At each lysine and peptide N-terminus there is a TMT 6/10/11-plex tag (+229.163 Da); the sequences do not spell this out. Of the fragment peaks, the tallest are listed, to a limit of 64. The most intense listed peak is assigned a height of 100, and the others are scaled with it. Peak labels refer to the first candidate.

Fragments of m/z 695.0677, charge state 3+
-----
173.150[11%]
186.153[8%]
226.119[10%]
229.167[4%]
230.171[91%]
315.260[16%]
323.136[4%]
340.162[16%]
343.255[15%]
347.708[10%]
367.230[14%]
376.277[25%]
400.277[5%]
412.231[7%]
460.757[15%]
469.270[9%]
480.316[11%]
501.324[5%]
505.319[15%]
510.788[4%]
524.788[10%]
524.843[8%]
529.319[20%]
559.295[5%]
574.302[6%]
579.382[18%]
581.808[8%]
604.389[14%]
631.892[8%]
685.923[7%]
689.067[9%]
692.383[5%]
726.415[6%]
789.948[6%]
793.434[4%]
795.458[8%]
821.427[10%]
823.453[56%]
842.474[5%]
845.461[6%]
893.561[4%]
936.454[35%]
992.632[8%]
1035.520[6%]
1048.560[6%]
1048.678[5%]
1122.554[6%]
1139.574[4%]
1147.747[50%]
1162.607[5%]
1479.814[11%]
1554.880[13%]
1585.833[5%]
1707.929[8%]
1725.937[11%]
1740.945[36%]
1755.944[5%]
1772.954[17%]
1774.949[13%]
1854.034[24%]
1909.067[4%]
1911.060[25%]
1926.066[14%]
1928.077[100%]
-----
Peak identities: 230.171 cleaved tag; 315.260 a1; 343.255 b1; 376.277 y1; 400.277 b2; 501.324 a3; 505.319 y2; 524.843 y5 2+; 529.319 b3; 604.389 y3; 631.892 y7 2+; 689.067 precursor-H2O 3+; 692.383 b4; 789.948 b10 2+; 793.434 a5; 821.427 b5; 842.474 y10 2+; 845.461 b11-H2O 2+; 936.454 b6; 1035.520 b7; 1048.678 y5; 1122.554 b8; 1147.747 y6; 1479.814 b9; 1554.880 y9; 1707.929 b11; 1740.945 y11
Candidates:
- LGEYEDVSKVEK (99%)
Modifications: only the fixed ones; Chemical formula: C85[13C]12H158N17[15N]3O29; Cleavages seen: 11 of 11; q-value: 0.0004; Protein: Tubulin-folding cofactor B (TBCB, A0A8P0N931); Taxon: Canis lupus; Residues whose order the peaks leave open: none

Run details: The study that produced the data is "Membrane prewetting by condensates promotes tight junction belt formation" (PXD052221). Sample origin: Canis lupus familiaris. Recorded for this sample: strain: MDCK-II. The protease used was trypsin. Spectrometer: Orbitrap Fusion Lumos.